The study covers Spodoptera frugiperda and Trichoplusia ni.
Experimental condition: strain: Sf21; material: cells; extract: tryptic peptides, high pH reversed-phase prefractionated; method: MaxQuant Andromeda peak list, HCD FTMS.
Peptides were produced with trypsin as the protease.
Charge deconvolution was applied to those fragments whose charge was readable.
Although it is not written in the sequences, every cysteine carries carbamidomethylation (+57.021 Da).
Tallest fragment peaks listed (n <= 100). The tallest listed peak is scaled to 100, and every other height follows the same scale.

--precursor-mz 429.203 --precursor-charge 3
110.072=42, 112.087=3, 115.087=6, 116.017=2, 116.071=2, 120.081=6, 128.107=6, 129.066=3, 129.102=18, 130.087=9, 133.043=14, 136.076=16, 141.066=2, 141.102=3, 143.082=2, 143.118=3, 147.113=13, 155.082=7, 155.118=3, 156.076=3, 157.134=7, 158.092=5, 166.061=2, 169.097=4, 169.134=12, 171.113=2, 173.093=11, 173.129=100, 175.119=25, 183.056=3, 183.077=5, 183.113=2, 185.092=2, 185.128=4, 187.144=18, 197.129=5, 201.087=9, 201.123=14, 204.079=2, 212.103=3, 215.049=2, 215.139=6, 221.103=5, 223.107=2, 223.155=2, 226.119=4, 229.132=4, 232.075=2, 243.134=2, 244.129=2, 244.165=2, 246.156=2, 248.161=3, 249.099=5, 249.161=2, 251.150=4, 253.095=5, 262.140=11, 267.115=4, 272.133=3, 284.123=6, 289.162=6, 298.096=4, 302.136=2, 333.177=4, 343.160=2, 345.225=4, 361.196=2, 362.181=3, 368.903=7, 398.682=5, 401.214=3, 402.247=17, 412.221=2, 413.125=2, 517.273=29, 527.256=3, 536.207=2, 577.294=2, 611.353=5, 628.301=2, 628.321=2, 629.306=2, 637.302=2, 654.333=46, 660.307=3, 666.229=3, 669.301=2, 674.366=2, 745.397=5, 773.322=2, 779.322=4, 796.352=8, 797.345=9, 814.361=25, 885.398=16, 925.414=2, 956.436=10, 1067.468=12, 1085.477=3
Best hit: SLEAACHDINR (very strong)
Modified residues: only the fixed ones
Molecular formula: C51H84N18O19S
Calculated monoisotopic mass: 1284.5881 Da
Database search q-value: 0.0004
Stretches of unproven order: S1-L2
Ion assignments: immonium H 110.072, immonium R-NH3 112.087, int(AA-CO) 115.087, immonium C(cam) 133.043, int(AA) 143.082, y1-NH3 158.092, int(EA-CO) 173.093, a2 173.129, y1 175.119, int(EA-H2O) 183.077, b2-H2O 183.113, int(EA) 201.087, b2 201.123, int(AC-CO) 204.079, int(LE-CO) 215.139, int(AC) 232.075, int(LE) 243.134, int(HD) 253.095, y2-NH3 272.133, y2 289.162, int(CH) 298.096, int(DIN) 343.160, y6-H2O++ 398.682, y3 402.247, int(CHD) 413.125, y4 517.273, y5-NH3 637.302, y5 654.333, y6-H2O 796.352, y6 814.361, y7 885.398, y8 956.436, y9-H2O 1067.468, y9 1085.477